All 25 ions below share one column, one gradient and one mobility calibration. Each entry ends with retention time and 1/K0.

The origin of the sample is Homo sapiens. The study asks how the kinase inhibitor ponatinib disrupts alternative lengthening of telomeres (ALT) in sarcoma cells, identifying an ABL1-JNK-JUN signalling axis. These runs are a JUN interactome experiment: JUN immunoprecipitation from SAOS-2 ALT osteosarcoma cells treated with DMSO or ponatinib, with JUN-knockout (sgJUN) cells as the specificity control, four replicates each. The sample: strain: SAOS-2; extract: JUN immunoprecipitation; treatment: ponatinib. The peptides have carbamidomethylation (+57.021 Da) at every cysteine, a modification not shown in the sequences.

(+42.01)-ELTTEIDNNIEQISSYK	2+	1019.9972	77.9	1.119
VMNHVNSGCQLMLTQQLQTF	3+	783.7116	74.1	0.872
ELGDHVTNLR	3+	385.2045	21.7	0.703
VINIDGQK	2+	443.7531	17.7	0.761
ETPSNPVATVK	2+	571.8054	22.0	0.816
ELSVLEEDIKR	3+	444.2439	38.4	0.743
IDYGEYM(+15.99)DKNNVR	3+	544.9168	21.8	0.757
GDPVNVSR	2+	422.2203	13.4	0.734
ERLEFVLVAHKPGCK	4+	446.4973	30.6	0.698
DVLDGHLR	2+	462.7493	24.7	0.795
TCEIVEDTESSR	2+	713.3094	21.9	0.926
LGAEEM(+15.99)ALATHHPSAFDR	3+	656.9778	29.9	0.863
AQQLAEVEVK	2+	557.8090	25.5	0.828
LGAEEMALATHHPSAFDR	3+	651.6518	40.2	0.886
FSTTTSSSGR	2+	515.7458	9.9	0.779
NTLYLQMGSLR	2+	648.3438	55.5	0.900
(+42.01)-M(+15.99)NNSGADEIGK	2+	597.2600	18.6	0.831
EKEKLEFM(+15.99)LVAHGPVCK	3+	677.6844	34.2	0.917
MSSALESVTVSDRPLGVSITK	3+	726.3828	61.4	0.854
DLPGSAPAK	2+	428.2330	15.7	0.726
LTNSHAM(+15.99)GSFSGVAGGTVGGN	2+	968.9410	30.4	1.072
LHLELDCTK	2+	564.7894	28.1	0.861
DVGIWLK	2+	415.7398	54.6	0.731
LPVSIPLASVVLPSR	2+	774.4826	82.1	1.013
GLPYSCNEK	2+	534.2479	18.2	0.793